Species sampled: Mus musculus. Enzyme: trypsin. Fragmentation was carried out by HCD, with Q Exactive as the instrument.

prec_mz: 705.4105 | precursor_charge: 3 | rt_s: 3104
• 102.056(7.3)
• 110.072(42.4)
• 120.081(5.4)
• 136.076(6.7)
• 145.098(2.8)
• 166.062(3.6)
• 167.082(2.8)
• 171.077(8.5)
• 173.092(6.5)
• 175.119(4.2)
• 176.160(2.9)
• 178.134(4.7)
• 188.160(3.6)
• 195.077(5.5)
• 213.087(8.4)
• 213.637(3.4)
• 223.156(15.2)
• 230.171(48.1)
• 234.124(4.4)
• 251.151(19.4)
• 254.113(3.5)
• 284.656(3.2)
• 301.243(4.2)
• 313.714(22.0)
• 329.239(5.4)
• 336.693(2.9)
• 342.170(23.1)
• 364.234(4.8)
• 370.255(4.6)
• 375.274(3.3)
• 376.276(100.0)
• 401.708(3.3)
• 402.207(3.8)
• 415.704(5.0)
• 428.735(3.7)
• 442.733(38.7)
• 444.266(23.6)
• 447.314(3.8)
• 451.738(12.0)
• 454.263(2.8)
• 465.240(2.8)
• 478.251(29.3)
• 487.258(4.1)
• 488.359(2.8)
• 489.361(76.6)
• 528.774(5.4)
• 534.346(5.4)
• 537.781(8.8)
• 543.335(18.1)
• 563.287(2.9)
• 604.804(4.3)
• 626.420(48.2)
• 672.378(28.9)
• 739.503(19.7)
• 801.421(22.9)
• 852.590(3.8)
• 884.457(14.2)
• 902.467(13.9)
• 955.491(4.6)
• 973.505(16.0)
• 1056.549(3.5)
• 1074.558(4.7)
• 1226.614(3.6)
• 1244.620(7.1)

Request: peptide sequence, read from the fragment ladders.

Precursor m/z 705.4105, charge 3+, neutral mass 2113.210 Da.

y-ion series, C-terminus onward, starting at 19.018 (water plus a proton):
y1 376.276: +357.258 = K(+229.16)
y2 489.361: +113.085 = L/I
y3 626.420: +137.059 = H
y4 739.503: +113.083 = L/I
y5 852.590: +113.087 = L/I
Step from the final y ion to the whole peptide (MH+): 1261.63 = an unresolved gap

Take a proton (1.007) as the start and read the b series from the N-terminus:
b1 329.239: +328.232 = V with the terminal +229.16
b2 444.266: +115.027 = tentatively D
b3 543.335: +99.069 = V
b4 672.378: +129.043 = E
b5 801.421: +129.043 = E
b6 902.467: +101.046 = T
b7 973.505: +71.038 = A
b8 1074.558: +101.053 = T

Joining the ladders at b 1074.558 and y 852.590: 188.08 = a gap, perhaps G + M, or S + T

Partial sequence: [TMT6plex]-V(115.027 Da)VEETAT(188.08 Da)LLHLK[TMT6plex]. L stands for leucine or isoleucine, which have the same mass.

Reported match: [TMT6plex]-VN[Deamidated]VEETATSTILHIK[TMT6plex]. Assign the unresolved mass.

- N[Deamidated]: calculated 115.027, observed 115.027
- ST: calculated 188.080, observed 188.08
Calculated mass 2113.204 Da; observed 2113.210 Da.

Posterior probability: 0.99
Fragment assignments:
ion	m/z
y1	376.28
y2	489.36
y3	626.42
y3++	313.71
y4	739.50
y4++	370.26
y5	852.59
b1	329.24
b2	444.27
b3	543.34
b4	672.38
b5	801.42
b6	902.47
b7	973.51
b8	1074.56
b6-H2O	884.46
b7-H2O	955.49
b8-H2O	1056.55
b10-H2O	1244.62
a1	301.24
int TA-CO	145.10
int TA	173.09
int LH-CO	223.16
int LH	251.15
int ILH	364.23
E immonium	102.06
H immonium	110.07
cleaved tag	230.17